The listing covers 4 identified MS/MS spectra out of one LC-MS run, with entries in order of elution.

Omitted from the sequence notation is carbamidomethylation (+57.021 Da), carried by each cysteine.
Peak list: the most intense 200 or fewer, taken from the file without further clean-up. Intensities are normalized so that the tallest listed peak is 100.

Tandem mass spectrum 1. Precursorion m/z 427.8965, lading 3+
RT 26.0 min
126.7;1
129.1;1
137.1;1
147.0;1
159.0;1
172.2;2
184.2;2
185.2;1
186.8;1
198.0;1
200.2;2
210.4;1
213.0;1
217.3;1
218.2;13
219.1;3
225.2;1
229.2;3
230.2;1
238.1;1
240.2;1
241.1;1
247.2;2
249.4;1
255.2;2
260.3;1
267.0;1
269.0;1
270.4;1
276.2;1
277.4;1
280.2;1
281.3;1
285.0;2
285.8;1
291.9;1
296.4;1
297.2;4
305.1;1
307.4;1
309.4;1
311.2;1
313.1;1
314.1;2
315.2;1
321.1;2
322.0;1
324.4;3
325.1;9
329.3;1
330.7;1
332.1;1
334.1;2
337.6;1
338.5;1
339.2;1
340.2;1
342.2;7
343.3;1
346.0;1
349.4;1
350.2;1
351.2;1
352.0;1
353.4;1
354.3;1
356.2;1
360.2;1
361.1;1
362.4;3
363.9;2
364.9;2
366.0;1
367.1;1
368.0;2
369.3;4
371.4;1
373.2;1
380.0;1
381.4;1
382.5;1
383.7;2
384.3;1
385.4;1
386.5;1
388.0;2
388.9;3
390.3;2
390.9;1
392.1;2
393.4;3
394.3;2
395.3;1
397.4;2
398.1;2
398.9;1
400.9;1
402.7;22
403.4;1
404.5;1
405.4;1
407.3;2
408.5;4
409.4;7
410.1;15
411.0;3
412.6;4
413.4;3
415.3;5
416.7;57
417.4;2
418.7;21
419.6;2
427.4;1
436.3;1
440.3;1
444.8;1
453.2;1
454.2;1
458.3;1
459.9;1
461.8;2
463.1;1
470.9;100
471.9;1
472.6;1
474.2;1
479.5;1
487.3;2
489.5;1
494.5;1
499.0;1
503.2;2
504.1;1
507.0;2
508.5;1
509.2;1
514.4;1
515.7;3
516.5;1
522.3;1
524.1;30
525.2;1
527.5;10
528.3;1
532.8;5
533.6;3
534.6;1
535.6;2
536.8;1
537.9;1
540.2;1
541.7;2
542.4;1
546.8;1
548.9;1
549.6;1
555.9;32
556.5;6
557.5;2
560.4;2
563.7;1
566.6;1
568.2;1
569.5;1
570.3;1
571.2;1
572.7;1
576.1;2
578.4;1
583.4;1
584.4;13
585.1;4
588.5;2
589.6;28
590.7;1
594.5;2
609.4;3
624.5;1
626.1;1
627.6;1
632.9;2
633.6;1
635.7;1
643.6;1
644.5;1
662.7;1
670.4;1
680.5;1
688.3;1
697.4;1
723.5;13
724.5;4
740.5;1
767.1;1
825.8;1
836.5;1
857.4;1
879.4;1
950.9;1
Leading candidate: NGGLPWARPDAK - 90%
PTMs: none
Mass error: +4.0 ppm
Bonds covered: 5 of 11
Order not shown by the fragments: P5-D10, A11-K12
Annotated peaks: y8++ = 470.9; y10++ = 555.9; b10-H2O++ = 524.1; y2+ = 218.2; y11++ = 584.4; y9++ = 527.5; b4-NH3+ = 325.1; b4+ = 342.2; b10++ = 532.8; b3+ = 229.2; y2-H2O+ = 200.2

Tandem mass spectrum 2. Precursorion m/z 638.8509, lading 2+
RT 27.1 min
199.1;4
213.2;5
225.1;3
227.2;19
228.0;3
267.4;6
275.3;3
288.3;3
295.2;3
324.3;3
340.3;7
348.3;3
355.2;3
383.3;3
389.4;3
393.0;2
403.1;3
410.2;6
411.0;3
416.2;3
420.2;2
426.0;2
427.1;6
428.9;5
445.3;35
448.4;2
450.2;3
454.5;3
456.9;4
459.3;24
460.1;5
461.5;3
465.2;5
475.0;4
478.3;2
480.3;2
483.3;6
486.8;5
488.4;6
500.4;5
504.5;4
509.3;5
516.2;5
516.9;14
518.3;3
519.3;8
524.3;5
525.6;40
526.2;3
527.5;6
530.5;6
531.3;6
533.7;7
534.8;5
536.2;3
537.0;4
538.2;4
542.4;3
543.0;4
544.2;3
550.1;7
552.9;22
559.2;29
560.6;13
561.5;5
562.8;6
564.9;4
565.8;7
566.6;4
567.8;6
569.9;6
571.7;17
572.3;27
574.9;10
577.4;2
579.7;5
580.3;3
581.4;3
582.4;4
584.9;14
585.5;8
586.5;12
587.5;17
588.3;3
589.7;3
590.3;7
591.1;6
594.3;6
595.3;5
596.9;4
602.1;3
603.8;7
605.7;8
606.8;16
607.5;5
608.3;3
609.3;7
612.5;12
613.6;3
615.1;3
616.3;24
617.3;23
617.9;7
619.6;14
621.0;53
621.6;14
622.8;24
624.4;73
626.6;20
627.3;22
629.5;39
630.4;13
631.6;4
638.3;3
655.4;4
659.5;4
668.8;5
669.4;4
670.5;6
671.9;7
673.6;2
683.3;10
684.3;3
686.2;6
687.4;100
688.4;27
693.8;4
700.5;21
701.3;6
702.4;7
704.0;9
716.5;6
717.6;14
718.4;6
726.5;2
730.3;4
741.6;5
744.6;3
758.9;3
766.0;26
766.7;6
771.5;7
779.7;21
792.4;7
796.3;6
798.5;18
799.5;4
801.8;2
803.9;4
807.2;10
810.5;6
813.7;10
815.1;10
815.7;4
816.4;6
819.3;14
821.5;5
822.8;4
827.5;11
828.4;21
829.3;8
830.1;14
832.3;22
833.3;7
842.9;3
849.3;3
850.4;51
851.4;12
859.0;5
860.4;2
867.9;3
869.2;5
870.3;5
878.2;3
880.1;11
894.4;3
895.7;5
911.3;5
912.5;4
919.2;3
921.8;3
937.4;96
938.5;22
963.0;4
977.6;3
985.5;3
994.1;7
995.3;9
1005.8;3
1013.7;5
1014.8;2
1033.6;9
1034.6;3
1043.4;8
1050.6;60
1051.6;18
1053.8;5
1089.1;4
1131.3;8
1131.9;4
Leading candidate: LLLSYGANPNSK - 99%
PTMs: none
Mass error: +3.9 ppm
Bonds covered: 6 of 11
Protein: Ankyrin repeat protein (Tb11.02.2520, Q385S7)
Organism: Trypanosoma brucei
Order not shown by the fragments: G6-A7, P9-K12
Annotated peaks: y7+ = 687.4; y9+ = 937.4; y10+ = 1050.6; y8+ = 850.4; y10++ = 525.6; parent-H2O++ = 629.5; y4+ = 445.3; y5+ = 559.2; b5-H2O+ = 572.3; y7+ M+1 = 688.4; y9+ M+1 = 938.5; b8+ or y8-H2O+ = 832.3; b7-H2O+ = 700.5; b2+ = 227.2; y10+ M+1 = 1051.6; y8+ M+1 = 851.4; b5+ = 590.3; b3+ = 340.3

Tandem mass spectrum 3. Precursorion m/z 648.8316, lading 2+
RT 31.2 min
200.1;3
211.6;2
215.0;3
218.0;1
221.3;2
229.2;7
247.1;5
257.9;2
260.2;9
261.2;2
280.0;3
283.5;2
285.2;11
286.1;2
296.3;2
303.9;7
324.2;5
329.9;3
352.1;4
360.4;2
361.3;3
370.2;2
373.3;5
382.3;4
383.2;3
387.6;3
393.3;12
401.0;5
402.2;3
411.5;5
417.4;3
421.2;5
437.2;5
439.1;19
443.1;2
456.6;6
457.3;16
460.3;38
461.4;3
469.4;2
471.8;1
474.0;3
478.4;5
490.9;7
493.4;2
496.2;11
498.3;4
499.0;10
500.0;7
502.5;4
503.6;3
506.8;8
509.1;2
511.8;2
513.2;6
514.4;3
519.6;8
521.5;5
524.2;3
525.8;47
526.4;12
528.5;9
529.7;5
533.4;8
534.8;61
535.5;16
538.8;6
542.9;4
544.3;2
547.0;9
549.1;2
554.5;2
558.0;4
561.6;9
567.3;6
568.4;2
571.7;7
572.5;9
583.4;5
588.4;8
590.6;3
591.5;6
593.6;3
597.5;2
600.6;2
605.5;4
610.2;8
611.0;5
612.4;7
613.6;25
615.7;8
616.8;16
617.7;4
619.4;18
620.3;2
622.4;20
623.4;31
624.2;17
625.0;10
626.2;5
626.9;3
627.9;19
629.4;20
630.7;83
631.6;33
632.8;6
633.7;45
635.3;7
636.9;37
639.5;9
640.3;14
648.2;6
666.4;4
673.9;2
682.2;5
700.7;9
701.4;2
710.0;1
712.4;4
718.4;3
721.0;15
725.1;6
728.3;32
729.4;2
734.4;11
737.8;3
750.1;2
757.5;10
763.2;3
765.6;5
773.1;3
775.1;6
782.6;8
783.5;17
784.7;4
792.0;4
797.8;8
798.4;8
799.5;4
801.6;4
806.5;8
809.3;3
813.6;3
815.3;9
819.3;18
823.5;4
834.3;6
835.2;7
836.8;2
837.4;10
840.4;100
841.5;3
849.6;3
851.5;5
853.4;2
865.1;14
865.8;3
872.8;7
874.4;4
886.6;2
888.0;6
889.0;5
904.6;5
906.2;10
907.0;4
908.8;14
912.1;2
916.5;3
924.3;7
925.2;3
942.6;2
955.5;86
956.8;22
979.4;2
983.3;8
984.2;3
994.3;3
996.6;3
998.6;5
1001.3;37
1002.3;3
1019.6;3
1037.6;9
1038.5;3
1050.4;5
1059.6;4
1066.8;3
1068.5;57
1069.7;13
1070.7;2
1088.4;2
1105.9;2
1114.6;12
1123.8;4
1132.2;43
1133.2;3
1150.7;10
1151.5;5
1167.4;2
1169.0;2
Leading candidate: EVLDGCYSILK - 99%
PTMs: only the fixed ones
Mass error: +4.2 ppm
Bonds covered: 8 of 10
Order not shown by the fragments: E1-V2, L10-K11
Annotated peaks: y7+ = 840.4; y8+ = 955.5; y9++ = 534.8; y9+ = 1068.5; y4+ = 460.3; y5+ = 623.4; b4-H2O+ = 439.1; b7-H2O+ = 819.3; y6+ = 783.5; y5+ M+1 = 624.2; b4+ = 457.3; b5-H2O+ = 496.2; b7+ = 837.4; b10+ or y10-NH3+ = 1150.7; y2+ = 260.2; b9+ = 1037.6; b2+ = 229.2; y3+ = 373.3; b3-H2O+ = 324.2; y7+ M+1 = 841.5; y4+ M+1 = 461.4; b9+ M+1 = 1038.5; b9-H2O+ = 1019.6

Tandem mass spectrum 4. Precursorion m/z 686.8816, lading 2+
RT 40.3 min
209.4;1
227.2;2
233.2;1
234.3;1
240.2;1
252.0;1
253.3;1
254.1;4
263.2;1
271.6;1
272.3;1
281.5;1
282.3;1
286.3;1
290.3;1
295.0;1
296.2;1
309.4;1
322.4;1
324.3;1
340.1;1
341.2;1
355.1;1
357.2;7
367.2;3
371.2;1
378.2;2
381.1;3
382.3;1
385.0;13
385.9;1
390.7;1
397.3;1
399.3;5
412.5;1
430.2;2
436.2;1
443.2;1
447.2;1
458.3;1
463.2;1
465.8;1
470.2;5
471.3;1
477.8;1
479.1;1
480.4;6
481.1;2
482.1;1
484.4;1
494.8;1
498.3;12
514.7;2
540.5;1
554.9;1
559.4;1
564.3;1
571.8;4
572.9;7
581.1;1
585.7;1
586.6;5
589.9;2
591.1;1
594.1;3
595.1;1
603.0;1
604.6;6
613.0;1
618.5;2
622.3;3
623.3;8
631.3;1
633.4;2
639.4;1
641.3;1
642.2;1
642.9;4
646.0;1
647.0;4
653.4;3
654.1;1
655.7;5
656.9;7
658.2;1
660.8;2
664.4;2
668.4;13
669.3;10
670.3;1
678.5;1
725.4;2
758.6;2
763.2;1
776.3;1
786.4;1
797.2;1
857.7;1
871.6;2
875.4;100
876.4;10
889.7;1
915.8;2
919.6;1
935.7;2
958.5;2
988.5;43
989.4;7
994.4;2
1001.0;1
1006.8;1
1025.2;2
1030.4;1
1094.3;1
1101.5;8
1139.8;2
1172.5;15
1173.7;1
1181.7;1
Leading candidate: VTAIIPFFSYSK - 99%
PTMs: none
Mass error: +3.5 ppm
Bonds covered: 4 of 11
Protein: ribose-phosphate diphosphokinase (Tb05.26K5.180, Q57ZX2)
Organism: Trypanosoma brucei
Order not shown by the fragments: V1-T2, P6-K12
Annotated peaks: y7+ = 875.4; y8+ = 988.5; y10+ = 1172.5; b4+ = 385.0; b5+ = 498.3; y7+ M+1 = 876.4; y9+ = 1101.5; y8+ M+1 = 989.4; a4+ = 357.2; b5-H2O+ = 480.4; a5+ = 470.2; b3-H2O+ = 254.1; b4-H2O+ = 367.2; b8-H2O+ = 871.6; b4+ M+1 = 385.9

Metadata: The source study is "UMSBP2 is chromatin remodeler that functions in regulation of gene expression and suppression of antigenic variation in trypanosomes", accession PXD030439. Material from Trypanosoma brucei was analysed. The study examines whether the Trypanosoma brucei zinc-finger protein UMSBP2 acts as a chromatin remodeler. Proteins binding UMSBP2 were captured from cell lysate on an affinity column carrying UMSBP2, eluted with high salt, separated by SDS-PAGE, and gel bands were identified by LC-MS/MS. The sample: material: cell lysate; treatment: affinity pull-down with TbUMSBP2 bait; extract: high-salt eluate, SDS-PAGE gel band, tryptic digest. Proteolytic enzyme: trypsin. Recorded with CID fragmentation (instrument: LTQ Orbitrap). Low-resolution MS/MS; allow 0.5 m/z on fragment masses.